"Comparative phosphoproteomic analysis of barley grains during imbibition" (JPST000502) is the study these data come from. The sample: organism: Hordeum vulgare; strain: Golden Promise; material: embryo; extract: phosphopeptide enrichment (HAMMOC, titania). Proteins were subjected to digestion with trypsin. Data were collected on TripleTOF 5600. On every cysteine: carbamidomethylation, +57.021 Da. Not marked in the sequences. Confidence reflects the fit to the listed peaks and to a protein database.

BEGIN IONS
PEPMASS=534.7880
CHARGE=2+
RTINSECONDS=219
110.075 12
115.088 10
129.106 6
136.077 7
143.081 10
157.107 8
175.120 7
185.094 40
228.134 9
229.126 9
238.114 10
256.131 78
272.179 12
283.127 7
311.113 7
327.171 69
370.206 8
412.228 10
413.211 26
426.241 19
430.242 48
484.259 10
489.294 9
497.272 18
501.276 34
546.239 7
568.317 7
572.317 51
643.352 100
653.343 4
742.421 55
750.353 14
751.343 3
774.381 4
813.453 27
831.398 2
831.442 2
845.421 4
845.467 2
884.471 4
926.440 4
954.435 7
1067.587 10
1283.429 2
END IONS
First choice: (+42.01)-AAAAVAAAPSAR 0.90
Modifications: acetylation on the N-terminus
Chemical formula: C45H77N15O15
Theoretical neutral mass: 1067.5724 Da
Precursor error: -10.2 ppm
Explained intensity: 83%
Bond coverage: 8 of 11
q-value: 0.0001
Observed mass: 1067.561 Da
Stretches of unproven order: A1-A2, P9-A11
Labelled peaks:
y7: 643.352
b3: 256.131
b4: 327.171
y8: 742.421
y6: 572.317
y4: 430.242
b2: 185.094
y5: 501.276
y9: 813.453
y4-NH3: 413.211
b5: 426.241
b6: 497.272
internal AA: 143.081
b3-H2O: 238.114
y5-NH3: 484.259
internal AA-CO: 115.088
y4-H2O: 412.228
a3: 228.134
y2-NH3: 229.126
y1-H2O: 157.107
y1: 175.120
b7: 568.317